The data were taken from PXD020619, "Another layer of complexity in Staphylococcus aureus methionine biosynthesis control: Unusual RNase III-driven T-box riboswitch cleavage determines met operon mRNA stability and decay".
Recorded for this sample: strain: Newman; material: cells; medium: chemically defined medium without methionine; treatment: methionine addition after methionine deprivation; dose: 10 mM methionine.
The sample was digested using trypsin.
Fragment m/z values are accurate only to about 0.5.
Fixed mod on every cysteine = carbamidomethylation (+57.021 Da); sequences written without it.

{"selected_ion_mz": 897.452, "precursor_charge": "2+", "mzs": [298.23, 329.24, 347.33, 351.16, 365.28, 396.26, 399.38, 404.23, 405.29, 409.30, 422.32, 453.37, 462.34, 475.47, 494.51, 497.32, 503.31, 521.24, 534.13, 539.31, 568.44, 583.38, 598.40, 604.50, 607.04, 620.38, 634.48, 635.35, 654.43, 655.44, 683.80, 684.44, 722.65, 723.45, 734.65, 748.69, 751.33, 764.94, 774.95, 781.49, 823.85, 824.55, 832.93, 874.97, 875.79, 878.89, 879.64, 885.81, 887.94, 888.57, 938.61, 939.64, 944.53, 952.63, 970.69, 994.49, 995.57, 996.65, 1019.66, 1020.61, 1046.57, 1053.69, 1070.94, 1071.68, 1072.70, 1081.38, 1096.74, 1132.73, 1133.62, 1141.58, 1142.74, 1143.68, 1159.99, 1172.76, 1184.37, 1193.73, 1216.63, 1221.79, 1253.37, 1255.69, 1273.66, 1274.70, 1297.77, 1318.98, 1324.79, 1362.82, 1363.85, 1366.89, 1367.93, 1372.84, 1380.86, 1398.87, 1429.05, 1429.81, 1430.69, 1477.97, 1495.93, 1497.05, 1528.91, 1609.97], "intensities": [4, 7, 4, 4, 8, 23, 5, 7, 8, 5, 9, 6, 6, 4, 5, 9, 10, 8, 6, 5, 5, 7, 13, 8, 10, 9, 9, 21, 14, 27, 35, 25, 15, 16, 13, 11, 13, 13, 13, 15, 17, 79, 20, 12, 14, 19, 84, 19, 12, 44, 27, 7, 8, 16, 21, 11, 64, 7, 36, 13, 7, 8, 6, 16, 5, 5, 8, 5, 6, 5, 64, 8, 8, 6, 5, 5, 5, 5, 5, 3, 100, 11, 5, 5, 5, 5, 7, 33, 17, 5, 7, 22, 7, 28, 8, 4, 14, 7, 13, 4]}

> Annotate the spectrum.
m/z 396.26: y4
m/z 497.32: y5
m/z 598.40: y6
m/z 824.55: y8
m/z 938.61: y9
m/z 995.57: y10
m/z 1142.74: y11
m/z 1273.66: y12
m/z 1372.84: y13
m/z 1429.81: y14
m/z 1528.91: y15
m/z 764.94: y15^2
m/z 365.28: b3
m/z 422.32: b4
m/z 970.69: b9
m/z 1297.77: b12
m/z 1398.87: b13
m/z 1495.93: b14
m/z 748.69: b14^2
m/z 1609.97: b16
m/z 1255.69: y12-18
m/z 347.33: b3-18
m/z 405.29: b4-17
m/z 634.48: b6-18
m/z 635.35: b6-17
m/z 781.49: b7-18
m/z 952.63: b9-18
m/z 1380.86: b13-18
m/z 1477.97: b14-18
m/z 888.57: p-18^2
m/z 939.64: y9 isotope
m/z 996.65: y10 isotope
m/z 1143.68: y11 isotope
m/z 1274.70: y12 isotope
m/z 1430.69: y14 isotope
m/z 1497.05: b14 isotope

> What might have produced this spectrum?
EK[Label:13C(6)15N(2)]VGVMFGNPETTPGGR[Label:13C(6)15N(4)]
Confidence: 99%
Lower-ranked matches: none

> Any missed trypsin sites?
No missed cleavages.

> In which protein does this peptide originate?
Protein RecA (recA, A6QGI4), residues 196 to 212.

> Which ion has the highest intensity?
m/z 1273.66 corresponds to y12, i.e. the last 12 residues (MFGNPETTPGGR), charge 1+.